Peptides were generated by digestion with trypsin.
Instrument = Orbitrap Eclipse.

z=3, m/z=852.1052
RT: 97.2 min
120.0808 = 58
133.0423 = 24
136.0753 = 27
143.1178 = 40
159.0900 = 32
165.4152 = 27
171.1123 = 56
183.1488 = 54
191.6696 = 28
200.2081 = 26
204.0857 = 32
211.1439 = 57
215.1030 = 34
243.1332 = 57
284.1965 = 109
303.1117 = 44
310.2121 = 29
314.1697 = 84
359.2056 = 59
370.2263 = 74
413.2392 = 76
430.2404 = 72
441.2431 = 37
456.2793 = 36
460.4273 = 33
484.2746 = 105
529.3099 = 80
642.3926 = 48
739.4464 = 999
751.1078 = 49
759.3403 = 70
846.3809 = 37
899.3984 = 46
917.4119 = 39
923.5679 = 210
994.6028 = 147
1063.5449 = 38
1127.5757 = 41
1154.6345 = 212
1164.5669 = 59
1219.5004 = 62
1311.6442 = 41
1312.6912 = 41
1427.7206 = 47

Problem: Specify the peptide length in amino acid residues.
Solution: 25 residues in total.

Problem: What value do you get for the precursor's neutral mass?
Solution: Applying (m/z − 1.00728) × 3 yields 2553.294 Da.

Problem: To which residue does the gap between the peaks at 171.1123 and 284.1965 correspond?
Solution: The two peaks differ by 113.0842; this matches leucine or isoleucine (L/I), residue mass 113.0841.

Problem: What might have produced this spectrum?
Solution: AVLEAPLSC[Carbamidomethyl]SVDSAC[Carbamidomethyl]AALPLVASPR 99%

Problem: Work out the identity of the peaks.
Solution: 133.0423 -> imm. C(cam) | 143.1178 -> a2+ | 171.1123 -> b2+ | 183.1488 -> int PL-CO | 211.1439 -> int PL | 215.1030 -> int VD | 243.1332 -> int LE | 284.1965 -> b3+ | 303.1117 -> int AC[Carbamidomethyl]A | 310.2121 -> int PLV | 314.1697 -> int LEA | 359.2056 -> y3+ | 370.2263 -> y7++ | 413.2392 -> b4+ | 430.2404 -> y4+ | 456.2793 -> a5+ | 484.2746 -> b5+ | 529.3099 -> y5+ | 642.3926 -> y6+ | 739.4464 -> y7+ | 923.5679 -> y9+ | 994.6028 -> y10+ | 1127.5757 -> b11+ | 1154.6345 -> y11+ | 1312.6912 -> y13+ | 1427.7206 -> y14+

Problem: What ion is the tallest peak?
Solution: m/z 739.4464 is assigned as y7+, that is, the last 7 residues (PLVASPR), charge 1+.

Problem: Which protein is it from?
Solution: Gpi16 subunit, GPI transamidase component protein (TGME49_308000, S8EMW6), residues 660 to 684.